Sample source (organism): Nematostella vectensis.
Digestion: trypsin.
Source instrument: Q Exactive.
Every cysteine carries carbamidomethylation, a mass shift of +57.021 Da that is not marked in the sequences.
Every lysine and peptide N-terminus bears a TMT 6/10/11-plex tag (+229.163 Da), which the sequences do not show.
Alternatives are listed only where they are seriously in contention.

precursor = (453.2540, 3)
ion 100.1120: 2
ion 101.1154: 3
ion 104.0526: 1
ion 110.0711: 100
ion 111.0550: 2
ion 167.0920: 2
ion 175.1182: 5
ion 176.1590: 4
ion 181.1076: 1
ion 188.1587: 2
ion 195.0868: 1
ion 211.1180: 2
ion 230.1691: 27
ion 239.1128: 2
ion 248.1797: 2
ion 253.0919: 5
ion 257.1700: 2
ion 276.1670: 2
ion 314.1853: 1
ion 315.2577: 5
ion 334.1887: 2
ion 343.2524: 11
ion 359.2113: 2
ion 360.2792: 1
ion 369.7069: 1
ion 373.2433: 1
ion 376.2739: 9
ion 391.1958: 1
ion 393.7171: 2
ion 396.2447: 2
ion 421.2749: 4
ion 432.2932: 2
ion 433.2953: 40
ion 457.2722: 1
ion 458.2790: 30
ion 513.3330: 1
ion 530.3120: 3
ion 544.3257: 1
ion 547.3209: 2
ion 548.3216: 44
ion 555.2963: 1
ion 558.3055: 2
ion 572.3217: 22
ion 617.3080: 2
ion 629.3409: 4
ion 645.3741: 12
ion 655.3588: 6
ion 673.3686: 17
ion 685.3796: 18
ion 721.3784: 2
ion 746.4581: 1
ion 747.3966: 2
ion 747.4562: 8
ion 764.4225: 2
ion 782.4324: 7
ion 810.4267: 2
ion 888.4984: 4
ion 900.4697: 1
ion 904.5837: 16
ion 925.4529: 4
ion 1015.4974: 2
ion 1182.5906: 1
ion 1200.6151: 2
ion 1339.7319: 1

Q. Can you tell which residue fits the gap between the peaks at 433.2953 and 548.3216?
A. Taking the difference yields 115.0263, in agreement with aspartate (D), residue mass 115.0269.

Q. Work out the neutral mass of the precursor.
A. Mass (neutral) 1356.740 Da, computed as (m/z − 1.00728) × 3.

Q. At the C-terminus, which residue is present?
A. Lysine, symbol K.

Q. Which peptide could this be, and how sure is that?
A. LN(+0.98)NTHDGK, almost certain, 99%

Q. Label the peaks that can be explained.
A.
H immonium: 110.0711
internal TH-CO: 211.1180
whole tag: 230.1691
internal TH: 239.1128
internal HD: 253.0919
a1: 315.2577
y4-H2O++: 334.1887
b1: 343.2524
y1: 376.2739
y5++: 393.7171
y2: 433.2953
b2: 458.2790
y3-H2O: 530.3120
a3: 544.3257
y3: 548.3216
b3-NH3: 555.2963
b3: 572.3217
a4: 645.3741
b4-H2O: 655.3588
b4: 673.3686
y4: 685.3796
a5: 782.4324
b5: 810.4267
y6: 900.4697
b6: 925.4529
y7: 1015.4974

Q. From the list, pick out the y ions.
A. y1, y2, y3, y4, y5, y6 and y7.

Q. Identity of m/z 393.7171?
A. m/z 393.7171 is assigned as y5++, that is, the last 5 residues (THDGK), charge 2+.